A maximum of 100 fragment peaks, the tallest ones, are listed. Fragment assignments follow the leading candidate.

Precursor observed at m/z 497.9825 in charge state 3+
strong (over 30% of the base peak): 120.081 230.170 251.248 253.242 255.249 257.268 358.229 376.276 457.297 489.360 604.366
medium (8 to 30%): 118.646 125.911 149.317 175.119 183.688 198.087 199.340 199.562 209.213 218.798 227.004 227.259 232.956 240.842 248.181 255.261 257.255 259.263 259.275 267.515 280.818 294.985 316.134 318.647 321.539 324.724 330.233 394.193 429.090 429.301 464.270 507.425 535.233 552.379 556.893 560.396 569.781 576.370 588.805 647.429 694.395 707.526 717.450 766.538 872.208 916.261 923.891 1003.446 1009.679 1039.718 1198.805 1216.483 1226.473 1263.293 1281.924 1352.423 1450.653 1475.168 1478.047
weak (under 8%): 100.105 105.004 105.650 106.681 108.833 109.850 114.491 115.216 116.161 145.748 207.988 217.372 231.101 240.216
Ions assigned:
120.081  imm. F
230.170  intact tag
330.233  a1
358.229  b1
376.276  y1
429.301  a2
457.297  b2
489.360  y2
560.396  y3
576.370  a3
604.366  b3
647.429  y4
717.450  b4
Call: [TMT6plex]-QVFIQSAIK[TMT6plex] (very strong, 99%)
Modified residues: a TMT 6/10/11-plex tag on the N-terminus and a TMT 6/10/11-plex tag on K9; Theoretical neutral mass: 1490.9226 Da; Precursor error: +2.0 ppm; Bond coverage: 8 of 8; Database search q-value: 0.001; Residues the ladder does not order: none

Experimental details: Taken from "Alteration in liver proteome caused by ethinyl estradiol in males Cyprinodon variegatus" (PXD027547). The specimen is from Cyprinodon variegatus. Conditions of this sample: run type: fraction series; material: liver; sex: male; TMT mix: 5 ethinyl estradiol 100 ng/L pools and 5 solvent control (DMSO) pools; time: 7 days exposure. Proteins were subjected to digestion with trypsin. Spectrometer: LTQ Orbitrap Elite.